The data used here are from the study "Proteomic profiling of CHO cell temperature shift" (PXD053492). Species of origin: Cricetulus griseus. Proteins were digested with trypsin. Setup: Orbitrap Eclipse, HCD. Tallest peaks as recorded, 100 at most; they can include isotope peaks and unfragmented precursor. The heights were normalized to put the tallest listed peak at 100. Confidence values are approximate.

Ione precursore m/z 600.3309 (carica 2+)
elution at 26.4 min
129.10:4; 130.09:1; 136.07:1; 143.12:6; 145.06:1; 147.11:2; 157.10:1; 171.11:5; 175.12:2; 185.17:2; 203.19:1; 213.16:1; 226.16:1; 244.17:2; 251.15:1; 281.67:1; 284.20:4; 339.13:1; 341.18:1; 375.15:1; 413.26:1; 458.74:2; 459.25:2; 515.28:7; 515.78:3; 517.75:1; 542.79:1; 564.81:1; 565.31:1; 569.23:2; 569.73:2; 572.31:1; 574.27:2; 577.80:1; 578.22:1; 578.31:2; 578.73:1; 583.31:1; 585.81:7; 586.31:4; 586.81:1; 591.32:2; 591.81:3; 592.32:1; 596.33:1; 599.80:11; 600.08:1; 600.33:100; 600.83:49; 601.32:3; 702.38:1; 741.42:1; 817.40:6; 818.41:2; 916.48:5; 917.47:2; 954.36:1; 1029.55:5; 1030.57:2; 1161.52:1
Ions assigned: 129.10 (y1-18), 130.09 (y1-17), 143.12 (a2), 147.11 (y1), 171.11 (b2), 185.17 (int VL-28), 213.16 (int VL), 226.16 (y2-18), 244.17 (y2), 284.20 (b3), 458.74 (y8^2), 459.25 (y4), 515.28 (y9^2), 515.78 (y9^2 M+1), 564.81 (y10^2), 565.31 (y10^2 M+1), 574.27 (y5), 591.32 (parent-18^2), 702.38 (y6), 741.42 (b7), 817.40 (y7), 818.41 (y7 M+1), 916.48 (y8), 1029.55 (y9)
Proposed peptides:
#1 AVLVDKDQSPK (confident, 99%)
Modifications: none | Formula: C52H90N14O18 | Calculated mass: 1198.6558 Da | Error: -7.1 ppm | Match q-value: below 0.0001 | Source protein: 3-hydroxyisobutyryl-CoA hydrolase (Hibch, A0A8C2M4P8) | Residues: 347-357 | Stretches of unproven order: Q8-S9